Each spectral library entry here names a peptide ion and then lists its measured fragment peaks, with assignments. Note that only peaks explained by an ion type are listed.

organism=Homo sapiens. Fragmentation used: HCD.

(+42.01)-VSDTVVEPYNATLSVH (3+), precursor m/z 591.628
102.055	25	immonium E
110.072	29	immonium H
114.092	17	a1
136.076	55	immonium Y
156.077	73	y1
201.123	54	a2
211.108	26	b2-H2O
227.102	10	int(EP)
229.118	22	b2
233.128	39	int(PY-CO)
255.145	19	y2
261.123	13	int(PY)
326.134	11	b3-H2O
342.177	21	y3
344.144	14	b3
375.166	18	int(PYN)
427.182	100	b4-H2O
445.193	42	b4
455.264	13	y4
526.251	54	b5-H2O
544.263	22	b5
556.308	14	y5
643.331	12	b6
741.389	17	y7
Confidence in the match: 99%